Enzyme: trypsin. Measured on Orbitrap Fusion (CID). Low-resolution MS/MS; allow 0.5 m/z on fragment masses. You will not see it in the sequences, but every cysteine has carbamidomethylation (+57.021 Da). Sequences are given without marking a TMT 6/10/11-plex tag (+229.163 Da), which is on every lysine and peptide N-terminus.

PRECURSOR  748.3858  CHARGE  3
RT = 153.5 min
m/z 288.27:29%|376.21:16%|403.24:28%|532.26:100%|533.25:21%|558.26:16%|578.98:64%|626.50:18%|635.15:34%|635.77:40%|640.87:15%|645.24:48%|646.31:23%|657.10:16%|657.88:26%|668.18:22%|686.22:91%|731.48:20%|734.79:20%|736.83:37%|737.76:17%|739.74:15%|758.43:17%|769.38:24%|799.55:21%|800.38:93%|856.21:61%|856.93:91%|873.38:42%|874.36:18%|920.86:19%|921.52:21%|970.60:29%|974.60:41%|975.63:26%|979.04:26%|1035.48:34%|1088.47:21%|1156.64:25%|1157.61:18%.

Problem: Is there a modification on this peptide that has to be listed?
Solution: No reportable modification.

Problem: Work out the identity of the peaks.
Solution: {"532.26": "y4", "800.38": "b14^2", "686.22": "b12^2", "856.93": "b15^2", "578.98": "b10^2", "645.24": "y5", "873.38": "y7", "974.60": "y8", "635.77": "b11^2", "1035.48": "b18^2", "970.60": "b8", "288.27": "y2", "403.24": "y3", "975.63": "y8 M+1", "1156.64": "b10", "769.38": "b5", "646.31": "y5 M+1", "668.18": "b4", "533.25": "y4 M+1", "920.86": "b16^2", "874.36": "y7 M+1", "1157.61": "b10 M+1", "626.50": "b11-18^2", "758.43": "y6"}

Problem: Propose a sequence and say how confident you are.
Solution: YAGFTSGGGELTDLIEDLR
P(correct): 99%
Competing matches: none

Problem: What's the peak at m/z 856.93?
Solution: Assignment for m/z 856.93: b15^2, i.e. the first 15 residues (YAGFTSGGGELTDLI), charge 2+.

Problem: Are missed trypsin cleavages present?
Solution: None present.

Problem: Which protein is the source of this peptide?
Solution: Uncharacterized protein (PAPYR_7889, A0ABQ8UIX3), residues 631 to 649.